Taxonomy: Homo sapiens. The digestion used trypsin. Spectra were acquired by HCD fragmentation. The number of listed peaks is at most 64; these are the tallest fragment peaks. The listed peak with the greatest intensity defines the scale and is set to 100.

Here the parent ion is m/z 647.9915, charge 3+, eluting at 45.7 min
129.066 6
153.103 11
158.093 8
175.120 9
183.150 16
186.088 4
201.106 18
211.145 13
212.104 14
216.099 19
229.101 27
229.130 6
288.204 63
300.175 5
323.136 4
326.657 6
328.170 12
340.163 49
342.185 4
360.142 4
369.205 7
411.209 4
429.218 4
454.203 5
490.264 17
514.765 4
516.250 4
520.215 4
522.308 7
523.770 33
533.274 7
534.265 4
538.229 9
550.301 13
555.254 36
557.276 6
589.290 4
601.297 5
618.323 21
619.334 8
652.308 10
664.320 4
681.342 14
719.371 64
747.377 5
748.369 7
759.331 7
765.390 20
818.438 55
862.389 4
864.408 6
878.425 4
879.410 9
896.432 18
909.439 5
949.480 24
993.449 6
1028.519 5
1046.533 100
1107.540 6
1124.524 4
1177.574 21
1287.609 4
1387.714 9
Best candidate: TNPNQPIMPMVTQSDLR (prob. 0.99)
Mods: none
Chemical formula: C81H136N24O27S2
Calculated monoisotopic mass: 1940.9448 Da
Bonds covered: 12 of 16
Protein's organism: Homo sapiens
Precursor neutral mass: 1940.953 Da
Order taken from the database: T1-N2, P3-Q5, S14-D15
Annotated peaks: 158.093 is y1-17 | 175.120 is y1 | 183.150 is internal PI-28 | 201.106 is internal MP-28 | 211.145 is internal PI | 212.104 is internal NP | 216.099 is b2 | 229.101 is internal MP | 288.204 is y2 | 328.170 is internal PMV | 340.163 is internal PNQ | 342.185 is internal PIM | 360.142 is internal MPM | 429.218 is internal PMVT | 454.203 is internal NPNQ | 490.264 is y4 | 514.765 is y9-18^2 | 523.770 is y9^2 | 538.229 is b5-17 | 550.301 is internal PNQPI | 555.254 is b5 | 557.276 is internal PMVTQ | 589.290 is y10^2 | 601.297 is y5-17 | 618.323 is y5 | 652.308 is b6 | 681.342 is internal PNQPIM | 719.371 is y6 | 747.377 is b7-18 | 748.369 is b7-17 | 765.390 is b7 | 818.438 is y7 | 878.425 is b8-18 | 879.410 is b8-17 | 896.432 is b8 | 949.480 is y8 | 1028.519 is y9-18 | 1046.533 is y9 | 1124.524 is b10 | 1177.574 is y10 | 1387.714 is y12